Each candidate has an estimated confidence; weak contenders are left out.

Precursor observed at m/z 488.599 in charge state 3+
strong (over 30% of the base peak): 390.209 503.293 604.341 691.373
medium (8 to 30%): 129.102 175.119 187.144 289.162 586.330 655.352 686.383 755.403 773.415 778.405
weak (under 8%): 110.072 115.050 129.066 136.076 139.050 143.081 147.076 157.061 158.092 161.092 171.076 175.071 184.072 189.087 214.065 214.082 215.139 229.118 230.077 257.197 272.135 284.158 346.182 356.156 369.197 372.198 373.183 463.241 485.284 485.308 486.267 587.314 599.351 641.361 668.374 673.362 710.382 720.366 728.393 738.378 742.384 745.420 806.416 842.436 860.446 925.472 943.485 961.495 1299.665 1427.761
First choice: KKLDGGSSSTLTNR, near certain, 99%
Elemental formula: C59H106N20O23
Explained intensity: 84%
Bonds covered: 10 of 13
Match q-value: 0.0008
Observed mass: 1462.775 Da
Order taken from the database: L3-D4
What each peak is: 115.050 is GG internal, 129.102 is b2(2+), 147.076 is SS-28 internal, 157.061 is SS-18 internal, 158.092 is y1-17, 161.092 is ST-28 internal, 171.076 is ST-18 internal, 175.071 is SS internal, 175.119 is y1, 187.144 is TL-28 internal, 189.087 is ST internal, 215.139 is TL internal, 229.118 is LD internal, 230.077 is DGG internal, 257.197 is b2, 272.135 is y2-17, 289.162 is y2, 372.198 is y3-18, 373.183 is y3-17, 390.209 is y3, 485.284 is y4-18, 485.308 is b4, 486.267 is y4-17, 503.293 is y4, 586.330 is y5-18, 587.314 is y5-17, 599.351 is b6, 604.341 is y5, 668.374 is b7-18, 673.362 is y6-18, 686.383 is b7, 691.373 is y6, 745.420 is a8, 755.403 is b8-18, 773.415 is b8, 778.405 is y7, 842.436 is b9-18, 860.446 is b9, 943.485 is b10-18, 961.495 is b10

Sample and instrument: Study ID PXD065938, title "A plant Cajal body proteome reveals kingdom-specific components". The sample under study is from Nicotiana benthamiana. Recorded for this sample: material: leaf; extract: streptavidin-enriched biotinylated proteins; treatment: biotin labelling; method: Q Exactive HF, top7; pooled peak list. Proteolytic enzyme: trypsin. The software merged each recognised isotope cluster into one peak at charge 1.